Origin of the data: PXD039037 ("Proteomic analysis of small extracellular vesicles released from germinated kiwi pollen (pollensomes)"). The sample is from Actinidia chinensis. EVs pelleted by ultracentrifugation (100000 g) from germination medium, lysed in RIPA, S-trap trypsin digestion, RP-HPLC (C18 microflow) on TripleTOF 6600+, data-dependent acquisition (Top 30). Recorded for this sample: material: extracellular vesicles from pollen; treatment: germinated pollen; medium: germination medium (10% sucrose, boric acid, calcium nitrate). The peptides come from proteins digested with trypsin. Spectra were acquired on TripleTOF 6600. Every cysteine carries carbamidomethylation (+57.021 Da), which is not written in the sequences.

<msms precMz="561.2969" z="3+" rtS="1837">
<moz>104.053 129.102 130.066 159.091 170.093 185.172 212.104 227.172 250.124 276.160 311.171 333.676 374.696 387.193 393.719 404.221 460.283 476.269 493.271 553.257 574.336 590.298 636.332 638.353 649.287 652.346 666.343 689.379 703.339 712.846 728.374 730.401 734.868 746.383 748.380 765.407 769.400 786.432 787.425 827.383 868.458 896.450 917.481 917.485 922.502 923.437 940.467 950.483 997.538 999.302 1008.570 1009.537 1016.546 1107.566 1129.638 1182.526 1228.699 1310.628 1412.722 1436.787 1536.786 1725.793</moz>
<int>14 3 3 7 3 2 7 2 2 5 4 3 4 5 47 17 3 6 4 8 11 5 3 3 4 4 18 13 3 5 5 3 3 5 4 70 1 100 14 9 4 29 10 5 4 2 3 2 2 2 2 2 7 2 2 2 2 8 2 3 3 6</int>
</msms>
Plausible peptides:
#1 NMAHVIVMPNVTVEK, probability 99%
PTMs: none
Elemental formula: C73H124N20O21S2
Calculated mass: 1680.8691 Da
Precursor error: -0.2 ppm
Matched intensity: 68%
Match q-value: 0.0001
Taxon: Actinidia chinensis
Precursor neutral mass: 1680.869 Da
Residues the ladder does not order: N1-M2, A3-H4, T12-V13, E14-K15
Assigned peaks: y7 786.43 | b7 765.41 | y7^2+ 393.72 | b8 896.45 | b6 666.34 | M immonium 104.05 | y6 689.38 | y8 917.48 | b5 553.26 | int. PN 212.10 | y9 1016.55 | y4 476.27 | y2 276.16 | int. PNV 311.17 | b7-17^2+ 374.70 | a8 868.46 | b7-17 748.38 | y1-18 129.10 | y2-17^2+ 130.07 | b6^2+ 333.68 | y13 1436.79 | b10 1107.57 | y10 1129.64 | y11 1228.70 | y7-17 769.40